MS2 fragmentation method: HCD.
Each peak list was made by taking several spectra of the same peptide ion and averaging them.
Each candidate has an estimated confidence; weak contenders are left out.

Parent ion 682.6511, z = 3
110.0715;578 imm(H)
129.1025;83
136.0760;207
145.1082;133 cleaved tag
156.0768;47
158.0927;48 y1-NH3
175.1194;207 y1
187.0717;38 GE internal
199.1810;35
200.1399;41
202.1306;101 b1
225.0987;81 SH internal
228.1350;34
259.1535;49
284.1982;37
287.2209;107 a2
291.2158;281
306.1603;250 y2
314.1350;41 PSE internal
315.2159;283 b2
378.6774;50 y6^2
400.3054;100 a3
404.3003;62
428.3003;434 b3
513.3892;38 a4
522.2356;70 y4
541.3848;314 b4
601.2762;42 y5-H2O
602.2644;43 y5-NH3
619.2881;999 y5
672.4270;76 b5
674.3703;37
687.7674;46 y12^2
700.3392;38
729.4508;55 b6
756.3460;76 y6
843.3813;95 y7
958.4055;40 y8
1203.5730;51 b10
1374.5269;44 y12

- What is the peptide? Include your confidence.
  (itraq4)-GIIIMGEDDDSHPSEMR
How sure: 99%

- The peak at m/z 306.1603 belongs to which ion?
  m/z 306.1603: y2, the last 2 residues (MR), charge 1+.

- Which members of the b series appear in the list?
  b1, b2, b3, b4, b5, b6 and b10.

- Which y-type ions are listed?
  y1, y2, y4, y5, y6, y7, y8 and y12.